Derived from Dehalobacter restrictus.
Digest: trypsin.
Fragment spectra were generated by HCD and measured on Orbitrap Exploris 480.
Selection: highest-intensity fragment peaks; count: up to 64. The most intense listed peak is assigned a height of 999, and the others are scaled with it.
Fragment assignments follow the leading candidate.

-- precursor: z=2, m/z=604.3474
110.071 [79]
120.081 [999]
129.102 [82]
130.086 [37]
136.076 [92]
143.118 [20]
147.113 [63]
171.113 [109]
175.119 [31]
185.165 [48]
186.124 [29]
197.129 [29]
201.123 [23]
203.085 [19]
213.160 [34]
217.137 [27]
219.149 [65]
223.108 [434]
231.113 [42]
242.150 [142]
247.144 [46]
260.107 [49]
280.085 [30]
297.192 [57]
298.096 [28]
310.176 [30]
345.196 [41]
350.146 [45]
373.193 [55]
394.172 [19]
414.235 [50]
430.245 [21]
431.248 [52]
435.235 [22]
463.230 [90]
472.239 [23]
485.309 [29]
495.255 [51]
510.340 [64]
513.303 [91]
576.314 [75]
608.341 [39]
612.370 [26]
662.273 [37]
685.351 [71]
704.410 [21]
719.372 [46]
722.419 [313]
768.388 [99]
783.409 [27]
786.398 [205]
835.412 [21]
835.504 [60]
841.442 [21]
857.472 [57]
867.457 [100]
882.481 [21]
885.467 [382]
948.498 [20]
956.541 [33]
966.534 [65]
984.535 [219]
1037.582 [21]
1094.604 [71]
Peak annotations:
722.419,y6
242.150,b3
171.113,b2
463.230,int. IPDH
129.102,y1-H2O
110.071,immonium H
576.314,int. PDHLI
1094.604,y10
510.340,y4
147.113,y1
835.504,y7
373.193,b4
260.107,int. GAM
350.146,int. PDH
345.196,a4
608.341,y5-NH3
130.086,y1-NH3
835.412,b8
1037.582,y9
704.410,y6-H2O
143.118,a2
948.498,b9
Top candidate: IGAMIPDHLIK
P(correct): 99%
Elemental formula: C55H94N14O14S | Monoisotopic mass: 1206.6795 Da | Error: +0.6 ppm | Intensity explained: 28% | Backbone bonds with an ion: 9 of 10 | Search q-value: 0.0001 | Protein: Indole-3-glycerol phosphate synthase (trpC, A0A857DIX1) | Protein's organism: Dehalobacter restrictus | Precursor neutral mass: 1206.680 Da | Order not shown by the fragments: P6-D7